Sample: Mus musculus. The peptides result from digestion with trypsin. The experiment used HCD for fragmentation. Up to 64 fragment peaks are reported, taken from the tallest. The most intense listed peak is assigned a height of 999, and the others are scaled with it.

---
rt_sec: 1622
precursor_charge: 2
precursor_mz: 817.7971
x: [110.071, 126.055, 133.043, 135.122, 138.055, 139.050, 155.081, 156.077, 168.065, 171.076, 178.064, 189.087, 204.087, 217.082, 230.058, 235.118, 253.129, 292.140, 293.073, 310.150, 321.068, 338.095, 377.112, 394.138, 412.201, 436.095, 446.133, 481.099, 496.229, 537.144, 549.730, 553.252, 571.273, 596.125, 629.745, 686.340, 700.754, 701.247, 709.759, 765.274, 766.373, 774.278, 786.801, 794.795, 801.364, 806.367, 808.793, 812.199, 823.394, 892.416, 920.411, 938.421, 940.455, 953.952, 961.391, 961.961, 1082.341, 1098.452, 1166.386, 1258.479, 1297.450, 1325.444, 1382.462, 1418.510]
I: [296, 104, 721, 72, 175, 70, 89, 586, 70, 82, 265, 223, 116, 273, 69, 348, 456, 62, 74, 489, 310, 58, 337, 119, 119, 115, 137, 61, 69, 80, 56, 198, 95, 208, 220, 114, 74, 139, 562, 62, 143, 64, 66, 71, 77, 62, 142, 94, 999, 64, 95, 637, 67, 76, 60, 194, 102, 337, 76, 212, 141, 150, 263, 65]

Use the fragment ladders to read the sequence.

The 2+ precursor at m/z 817.7971 corresponds to a neutral mass of 1633.580 Da.

y series from the C-terminal end, starting value H2O + H+ (19.018):
y1 156.077: +137.059 = H
y2 253.129: +97.052 = P
y3 310.150: +57.021 = G
y4 496.229: +186.079 = W
y5 553.252: +57.023 = G
y7 766.373: +213.121 = a gap that fits G + R, or N + V (order open)
y8 823.394: +57.021 = G
y9 938.421: +115.027 = D
y10 1098.452: +160.031 = C(+57.02)
y11 1258.479: +160.027 = C(+57.02)
y12 1418.510: +160.031 = C(+57.02)
Step from the final y ion to the whole peptide (MH+): 216.08 = a gap that fits D + T, or E + S (order open)

We read the b series from the N-terminus, starting from a proton (1.007):
b2 217.082: +216.075 = a gap that fits D + T, or E + S (order open)
b3 377.112: +160.030 = C(+57.02)
b4 537.144: +160.032 = C(+57.02)
b6 812.199: +275.055 = a gap that fits C(+57.02) + D (order open)
b(n) 1082.341: +270.142 = a gap that fits N + R (order open)
b(n) 1325.444: +243.103 = a gap that fits D + K, or D + Q, or E + N, or G + W (order open)
b(n) 1382.462: +57.018 = G
The whole peptide (MH+ - H2O) lies 234.11 above the last b ion, matching a gap that fits A + Y, or F + S, or H + P (order open)

Sequence with mass gaps: [gap 216.075]C[Carbamidomethyl]C[Carbamidomethyl]C[Carbamidomethyl]DG[gap 213.121]GWGPH.

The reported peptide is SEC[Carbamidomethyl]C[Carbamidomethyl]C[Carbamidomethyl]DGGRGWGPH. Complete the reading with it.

- SE: calculated 216.075, observed 216.075
- GR: calculated 213.123, observed 213.121
Its calculated mass is 1633.582 Da, and the precursor gives 1633.580.

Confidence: high
What each peak is:
823.39 y8
133.04 C(cam) immonium
938.42 y9
156.08 y1
709.76 y12++
310.15 y3
253.13 y2
235.12 y2-H2O
1098.45 y10
377.11 b3
321.07 C[Carbamidomethyl]C[Carbamidomethyl] internal
110.07 H immonium
217.08 b2
1382.46 b12
189.09 a2
629.75 y11++
1258.48 y11
596.13 C[Carbamidomethyl]C[Carbamidomethyl]C[Carbamidomethyl]D internal
553.25 y5
1325.44 b11
766.37 y7
808.79 prec-H2O++
1297.45 a11
701.25 y12-NH3++
412.20 y8++
436.10 C[Carbamidomethyl]C[Carbamidomethyl]D internal
1082.34 b9
920.41 y9-H2O
812.20 b6
155.08 GP internal
537.14 b4
293.07 C[Carbamidomethyl]C[Carbamidomethyl]-CO internal
700.75 y12-H2O++
496.23 y4
1418.51 y12
774.28 y13++
806.37 y8-NH3
292.14 y3-H2O
765.27 y13-H2O++
481.10 C[Carbamidomethyl]C[Carbamidomethyl]C[Carbamidomethyl] internal
549.73 y10++